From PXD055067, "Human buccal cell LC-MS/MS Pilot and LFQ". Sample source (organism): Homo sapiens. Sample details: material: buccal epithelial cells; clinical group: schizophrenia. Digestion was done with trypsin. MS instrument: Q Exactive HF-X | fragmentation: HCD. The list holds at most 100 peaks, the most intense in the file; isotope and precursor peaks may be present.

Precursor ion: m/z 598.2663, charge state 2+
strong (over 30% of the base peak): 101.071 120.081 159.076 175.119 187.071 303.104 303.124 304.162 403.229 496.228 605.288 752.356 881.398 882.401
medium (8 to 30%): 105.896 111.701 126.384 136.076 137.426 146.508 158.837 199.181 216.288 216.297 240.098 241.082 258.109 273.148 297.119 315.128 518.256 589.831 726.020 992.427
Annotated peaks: 175.119: y1 | 304.162: y2 | 403.229: y3 | 518.256: y4 | 605.288: y5 | 752.356: y6 | 881.398: y7 | 187.071: b2 | 315.128: b3 | 992.427: y8-NH3 | 496.228: y8-H2O(2+) | 297.119: b3-H2O | 159.076: a2 | 240.098: internal QE-H2O | 258.109: internal QE | 101.071: Imm-Q | 120.081: Imm-F | 882.401: y7 13C
Rank 1: DAQEFSDVER (99%)
Mods: none; Bond coverage: 8 of 9; Protein: Protein S100-A14 (S100A14, Q9HCY8); Organism: Homo sapiens; Measured neutral mass: 1194.518 Da